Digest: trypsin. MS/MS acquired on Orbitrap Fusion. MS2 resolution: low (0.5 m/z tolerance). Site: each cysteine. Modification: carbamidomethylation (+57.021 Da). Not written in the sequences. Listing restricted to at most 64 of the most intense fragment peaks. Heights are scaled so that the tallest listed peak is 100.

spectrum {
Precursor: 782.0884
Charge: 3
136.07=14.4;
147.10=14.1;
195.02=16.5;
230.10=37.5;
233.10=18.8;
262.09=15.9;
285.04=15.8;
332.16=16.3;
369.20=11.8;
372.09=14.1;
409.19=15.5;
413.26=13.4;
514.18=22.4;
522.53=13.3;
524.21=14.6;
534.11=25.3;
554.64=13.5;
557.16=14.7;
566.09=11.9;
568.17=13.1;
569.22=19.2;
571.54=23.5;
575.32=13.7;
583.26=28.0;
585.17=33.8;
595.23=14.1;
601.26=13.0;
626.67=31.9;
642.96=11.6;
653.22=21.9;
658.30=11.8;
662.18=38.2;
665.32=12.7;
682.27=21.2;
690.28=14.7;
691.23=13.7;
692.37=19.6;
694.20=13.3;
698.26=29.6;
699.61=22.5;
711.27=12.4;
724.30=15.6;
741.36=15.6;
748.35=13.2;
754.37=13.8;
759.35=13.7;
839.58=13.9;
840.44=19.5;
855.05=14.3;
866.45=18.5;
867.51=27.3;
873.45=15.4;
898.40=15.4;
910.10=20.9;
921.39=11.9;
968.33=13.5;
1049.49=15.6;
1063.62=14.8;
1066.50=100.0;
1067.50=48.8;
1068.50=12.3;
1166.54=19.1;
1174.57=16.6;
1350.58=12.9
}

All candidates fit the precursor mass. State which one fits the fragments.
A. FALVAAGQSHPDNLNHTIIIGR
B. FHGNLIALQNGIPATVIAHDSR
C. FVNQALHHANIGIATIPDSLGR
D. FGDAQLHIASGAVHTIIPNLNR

Select B (FHGNLIALQNGIPATVIAHDSR). Matching the b and y ions to the spectrum gives 6 for A, 15 for B, 2 for C and 4 for D.

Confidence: 99%
Peak annotations:
1066.50  y10
1067.50  y10 iso1
585.17  y5
698.26  y6
583.26  b11(2+)
514.18  y4
682.27  b6
569.22  b5
866.45  b8
262.09  y2
285.04  b2
724.30  b14(2+) or b21(3+)
1049.49  y10-NH3
898.40  y8
568.17  y5-NH3
1350.58  y13
665.32  b6-NH3